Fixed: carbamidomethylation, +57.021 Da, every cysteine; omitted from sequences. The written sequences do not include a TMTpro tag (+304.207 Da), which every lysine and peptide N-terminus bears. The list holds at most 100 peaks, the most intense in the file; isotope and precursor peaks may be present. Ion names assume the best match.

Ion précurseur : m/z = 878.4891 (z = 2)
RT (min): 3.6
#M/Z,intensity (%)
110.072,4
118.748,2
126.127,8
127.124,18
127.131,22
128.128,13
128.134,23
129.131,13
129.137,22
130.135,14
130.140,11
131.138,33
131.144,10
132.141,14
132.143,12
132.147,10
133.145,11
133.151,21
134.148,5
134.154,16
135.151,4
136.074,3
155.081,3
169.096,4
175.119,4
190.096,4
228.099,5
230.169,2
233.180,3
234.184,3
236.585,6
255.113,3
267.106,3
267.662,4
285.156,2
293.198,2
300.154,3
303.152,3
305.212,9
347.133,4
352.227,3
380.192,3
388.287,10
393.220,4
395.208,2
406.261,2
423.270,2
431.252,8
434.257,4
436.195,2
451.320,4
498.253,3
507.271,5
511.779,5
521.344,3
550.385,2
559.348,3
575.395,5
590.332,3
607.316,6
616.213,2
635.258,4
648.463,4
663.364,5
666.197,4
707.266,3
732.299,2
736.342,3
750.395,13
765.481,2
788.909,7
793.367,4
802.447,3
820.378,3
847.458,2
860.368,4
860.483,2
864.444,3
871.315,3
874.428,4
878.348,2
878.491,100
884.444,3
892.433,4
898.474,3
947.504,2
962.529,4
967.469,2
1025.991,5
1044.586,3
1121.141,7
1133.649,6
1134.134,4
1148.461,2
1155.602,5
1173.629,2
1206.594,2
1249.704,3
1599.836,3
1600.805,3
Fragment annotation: reporter at 126.127, reporter at 127.124, reporter at 127.131, reporter at 128.128, reporter at 128.134, reporter at 129.131, reporter at 129.137, reporter at 130.135, reporter at 130.140, reporter at 131.138, reporter at 131.144, reporter at 132.141, reporter at 132.143, reporter at 132.147, reporter at 133.145, reporter at 133.151, reporter at 134.148, reporter at 134.154, reporter at 135.151, cleaved tag at 305.212, y1 at 451.320, b2 at 507.271, y2 at 550.385, b5 at 736.342, y4 at 765.481, b6 at 793.367, a7 at 864.444, b7-H2O at 874.428, precursor++ at 878.491, b7 at 892.433, b10 at 1206.594, y10 at 1249.704
Call: SDGGDGVVSQVK
Assignment confidence: 0.75

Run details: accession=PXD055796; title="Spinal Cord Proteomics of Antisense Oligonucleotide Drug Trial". The sample was sourced from Homo sapiens. Conditions of this sample: run type: fraction series; material: spinal cord tissue; extract: high-pH reversed-phase peptide fraction; fraction: 62. Cleaved with trypsin. Acquired on Orbitrap Astral with HCD.